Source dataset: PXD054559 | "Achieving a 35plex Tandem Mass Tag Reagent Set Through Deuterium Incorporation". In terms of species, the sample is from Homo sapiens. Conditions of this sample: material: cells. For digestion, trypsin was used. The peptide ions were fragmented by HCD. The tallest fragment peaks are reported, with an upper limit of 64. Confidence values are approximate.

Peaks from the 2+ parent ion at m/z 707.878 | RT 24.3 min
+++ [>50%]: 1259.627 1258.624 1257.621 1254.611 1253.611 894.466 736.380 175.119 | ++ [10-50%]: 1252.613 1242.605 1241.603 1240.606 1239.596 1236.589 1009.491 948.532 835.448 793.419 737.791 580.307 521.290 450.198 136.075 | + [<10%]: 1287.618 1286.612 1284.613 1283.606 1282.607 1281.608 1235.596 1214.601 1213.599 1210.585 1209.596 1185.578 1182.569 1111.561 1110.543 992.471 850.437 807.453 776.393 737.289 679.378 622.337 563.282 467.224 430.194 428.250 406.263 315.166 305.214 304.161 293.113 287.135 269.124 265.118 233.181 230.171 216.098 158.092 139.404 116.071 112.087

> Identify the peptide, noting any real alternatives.
(tmtpro)-TDTNVLYER
Probability correct: 0.99
Other candidates: none

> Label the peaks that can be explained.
{"112.087": "R-NH3 immonium", "136.075": "Y immonium", "158.092": "y_1-NH3", "175.119": "y_1", "287.135": "y_2-NH3", "304.161": "y_2", "305.214": "tag ion", "315.166": "internal TNV", "406.263": "b_1", "428.250": "internal TNVL", "430.194": "internal DTNV", "450.198": "y_3-NH3", "467.224": "y_3", "521.290": "b_2", "563.282": "y_4-NH3", "580.307": "y_4", "622.337": "b_3", "679.378": "y_5", "736.380": "b_4", "776.393": "y_6-NH3", "793.419": "y_6", "807.453": "a_5", "835.448": "b_5", "894.466": "y_7", "948.532": "b_6", "992.471": "y_8-NH3", "1009.491": "y_8"}

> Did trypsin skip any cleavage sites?
No missed sites.

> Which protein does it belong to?
Adenylate kinase isoenzyme 6 (AK6, Q9Y3D8), residues 97 to 105.

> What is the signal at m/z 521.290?
m/z 521.290 is labelled b_2, which refers to the first 2 residues (TD), charge 1+.

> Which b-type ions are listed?
b1, b2, b3, b4, b5 and b6.